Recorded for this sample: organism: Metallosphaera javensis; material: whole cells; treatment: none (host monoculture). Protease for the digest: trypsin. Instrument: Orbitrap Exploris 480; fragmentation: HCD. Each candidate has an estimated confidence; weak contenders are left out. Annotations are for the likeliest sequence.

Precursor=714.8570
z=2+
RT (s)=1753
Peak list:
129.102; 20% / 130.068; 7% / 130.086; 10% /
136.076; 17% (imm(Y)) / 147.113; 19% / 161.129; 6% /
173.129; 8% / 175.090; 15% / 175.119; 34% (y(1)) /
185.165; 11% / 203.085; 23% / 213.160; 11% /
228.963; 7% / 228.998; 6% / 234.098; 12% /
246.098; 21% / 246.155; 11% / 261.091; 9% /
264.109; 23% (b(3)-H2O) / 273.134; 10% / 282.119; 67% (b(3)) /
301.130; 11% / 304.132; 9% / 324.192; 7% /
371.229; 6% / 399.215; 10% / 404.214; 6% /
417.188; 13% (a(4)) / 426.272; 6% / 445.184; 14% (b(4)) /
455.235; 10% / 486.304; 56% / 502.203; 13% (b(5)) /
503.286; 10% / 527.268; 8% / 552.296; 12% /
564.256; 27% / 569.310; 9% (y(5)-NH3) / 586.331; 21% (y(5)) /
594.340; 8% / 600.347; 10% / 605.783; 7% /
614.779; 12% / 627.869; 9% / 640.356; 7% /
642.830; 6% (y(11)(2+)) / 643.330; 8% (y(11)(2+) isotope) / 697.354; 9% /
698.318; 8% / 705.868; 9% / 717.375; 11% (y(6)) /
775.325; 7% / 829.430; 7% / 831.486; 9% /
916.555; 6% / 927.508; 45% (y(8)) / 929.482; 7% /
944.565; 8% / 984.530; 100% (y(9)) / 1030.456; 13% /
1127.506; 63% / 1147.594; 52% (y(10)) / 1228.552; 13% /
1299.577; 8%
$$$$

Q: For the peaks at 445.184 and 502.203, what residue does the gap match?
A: The gap amounts to 57.019; the matching residue is glycine (G) at residue mass 57.021.

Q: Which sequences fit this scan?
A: GSHYGPIMPVSQR 99%

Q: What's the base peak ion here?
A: The ion y(9) gives the peak at m/z 984.530; it corresponds to the last 9 residues (GPIMPVSQR), charge 1+.